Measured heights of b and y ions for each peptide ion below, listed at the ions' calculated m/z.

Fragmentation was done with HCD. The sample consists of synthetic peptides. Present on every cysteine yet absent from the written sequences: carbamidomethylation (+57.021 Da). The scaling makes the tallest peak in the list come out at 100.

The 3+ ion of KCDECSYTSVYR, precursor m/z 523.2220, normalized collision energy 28
mz[175.119] = 8 [y1]
mz[262.645] = 3 [y4^2]
mz[289.133] = 1 [b2]
mz[313.169] = 8 [y5^2]
mz[338.182] = 19 [y2]
mz[347.120] = 2 [b5^2]
mz[390.636] = 3 [b6^2]
mz[394.701] = 2 [y6^2]
mz[404.160] = 6 [b3]
mz[437.251] = 19 [y3]
mz[522.692] = 13 [b8^2]
mz[524.283] = 71 [y4]
mz[533.202] = 12 [b4]
mz[625.330] = 100 [y5]
mz[693.233] = 10 [b5]
mz[780.265] = 47 [b6]
mz[788.394] = 18 [y6]
mz[875.426] = 7 [y7]
mz[943.328] = 17 [b7]

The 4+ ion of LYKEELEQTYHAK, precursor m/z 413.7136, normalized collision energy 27
mz[147.113] = 20 [y1]
mz[178.108] = 4 [y3^2]
mz[207.111] = 1 [y5^3]
mz[218.150] = 28 [y2]
mz[259.640] = 7 [y4^2]
mz[267.650] = 2 [b4^2]
mz[277.155] = 5 [b2]
mz[310.164] = 14 [y5^2]
mz[330.507] = 2 [y8^3]
mz[332.171] = 8 [b5^2]
mz[355.209] = 45 [y3]
mz[374.193] = 13 [y6^2]
mz[388.713] = 2 [b6^2]
mz[438.714] = 9 [y7^2]
mz[453.234] = 16 [b7^2]
mz[459.233] = 22 [y11^3]
mz[478.902] = 2 [b11^3]
mz[495.256] = 13 [y8^2]
mz[502.581] = 7 [b12^3]
mz[513.588] = 100 [y12^3]
mz[517.264] = 4 [b8^2]
mz[518.272] = 52 [y4]
mz[534.292] = 4 [b4]
mz[559.777] = 5 [y9^2]
mz[619.320] = 88 [y5]
mz[624.299] = 24 [y10^2]
mz[663.335] = 37 [b5]
mz[688.346] = 33 [y11^2]
mz[747.378] = 44 [y6]
mz[776.419] = 3 [b6]
mz[876.421] = 16 [y7]
mz[905.461] = 2 [b7]
mz[989.505] = 6 [y8]

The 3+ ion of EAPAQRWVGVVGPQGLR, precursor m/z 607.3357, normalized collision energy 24
mz[175.119] = 3 [y1]
mz[201.087] = 12 [b2]
mz[285.672] = 23 [y5^2]
mz[298.140] = 2 [b3]
mz[314.182] = 26 [y6^2]
mz[345.224] = 6 [y3]
mz[363.716] = 33 [y7^2]
mz[413.251] = 3 [y8^2]
mz[420.212] = 2 [b7^2]
mz[441.761] = 3 [y9^2]
mz[469.746] = 8 [b8^2]
mz[473.283] = 4 [y4]
mz[498.257] = 8 [b9^2]
mz[547.791] = 18 [b10^2]
mz[570.336] = 51 [y5]
mz[597.325] = 8 [b11^2]
mz[625.836] = 5 [b12^2]
mz[627.357] = 100 [y6]
mz[653.337] = 3 [b6]
mz[662.386] = 10 [y12^2]
mz[726.415] = 67 [y13^2]
mz[726.426] = 67 [y7]
mz[761.934] = 15 [y14^2]
mz[810.460] = 94 [y15^2]
mz[825.494] = 5 [y8]
mz[882.516] = 43 [y9]
mz[938.484] = 4 [b8]
mz[981.584] = 3 [y10]
mz[995.506] = 4 [b9]
mz[1094.574] = 9 [b10]
mz[1193.643] = 3 [b11]
mz[1250.664] = 2 [b12]

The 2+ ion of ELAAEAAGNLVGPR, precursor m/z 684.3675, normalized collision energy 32
mz[175.119] = 8 [y1]
mz[243.134] = 49 [b2]
mz[272.172] = 7 [y2]
mz[314.171] = 35 [b3]
mz[329.193] = 39 [y3]
mz[385.208] = 14 [b4]
mz[428.262] = 17 [y4]
mz[514.251] = 8 [b5]
mz[541.346] = 6 [y5]
mz[585.288] = 7 [b6]
mz[655.389] = 10 [y6]
mz[712.410] = 75 [y7]
mz[783.447] = 88 [y8]
mz[854.484] = 100 [y9]
mz[983.527] = 73 [y10]
mz[1054.564] = 47 [y11]
mz[1125.601] = 41 [y12]

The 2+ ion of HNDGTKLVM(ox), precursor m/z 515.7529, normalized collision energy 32
mz[166.053] = 100 [y1]
mz[252.109] = 24 [b2]
mz[263.106] = 6 [b5^2]
mz[265.122] = 22 [y2]
mz[367.136] = 7 [b3]
mz[383.696] = 21 [b7^2]
mz[433.230] = 22 [b8^2]
mz[525.205] = 20 [b5]
mz[653.300] = 22 [b6]
mz[664.370] = 7 [y6]
mz[766.384] = 11 [b7]
mz[779.397] = 10 [y7]
mz[865.453] = 10 [b8]
mz[893.440] = 14 [y8]

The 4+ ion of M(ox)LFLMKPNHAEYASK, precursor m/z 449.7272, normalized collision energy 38
mz[147.113] = 100 [y1]
mz[234.145] = 66 [y2]
mz[261.127] = 16 [b2]
mz[305.182] = 35 [y3]
mz[403.196] = 17 [y7^2]
mz[408.195] = 19 [b3]
mz[460.217] = 7 [y8^2]
mz[468.245] = 26 [y4]
mz[496.259] = 12 [b8^2]
mz[508.743] = 39 [y9^2]
mz[572.791] = 8 [y10^2]
mz[597.288] = 30 [y5]
mz[638.311] = 6 [y11^2]
mz[668.325] = 29 [y6]
mz[768.387] = 6 [y13^2]
mz[805.384] = 15 [y7]
mz[919.427] = 8 [y8]
mz[1016.480] = 27 [y9]

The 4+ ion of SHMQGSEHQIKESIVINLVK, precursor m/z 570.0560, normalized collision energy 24
mz[147.113] = 38 [y1]
mz[225.098] = 66 [b2]
mz[246.181] = 9 [y2]
mz[293.700] = 8 [y5^2]
mz[343.234] = 17 [y6^2]
mz[356.139] = 11 [b3]
mz[359.265] = 6 [y3]
mz[447.680] = 15 [b8^2]
mz[464.882] = 12 [b12^3]
mz[473.308] = 26 [y4]
mz[484.197] = 5 [b4]
mz[493.893] = 20 [b13^3]
mz[507.643] = 18 [y13^3]
mz[511.709] = 14 [b9^2]
mz[531.588] = 27 [b14^3]
mz[564.611] = 20 [b15^3]
mz[568.251] = 20 [b10^2]
mz[571.861] = 9 [y10^2]
mz[586.392] = 76 [y5]
mz[602.305] = 6 [b16^3]
mz[628.403] = 7 [y11^2]
mz[632.299] = 12 [b11^2]
mz[640.320] = 33 [b17^3]
mz[641.362] = 10 [y17^3]
mz[678.014] = 12 [b18^3]
mz[685.042] = 100 [y18^3]
mz[685.461] = 94 [y6]
mz[692.432] = 10 [y12^2]
mz[696.820] = 22 [b12^2]
mz[740.336] = 16 [b13^2]
mz[757.293] = 9 [b7]
mz[760.962] = 15 [y13^2]
mz[796.878] = 22 [b14^2]
mz[798.545] = 11 [y7]
mz[846.412] = 15 [b15^2]
mz[885.577] = 13 [y8]
mz[897.510] = 8 [y16^2]
mz[959.976] = 8 [b17^2]
mz[1014.619] = 7 [y9]
mz[1016.518] = 9 [b18^2]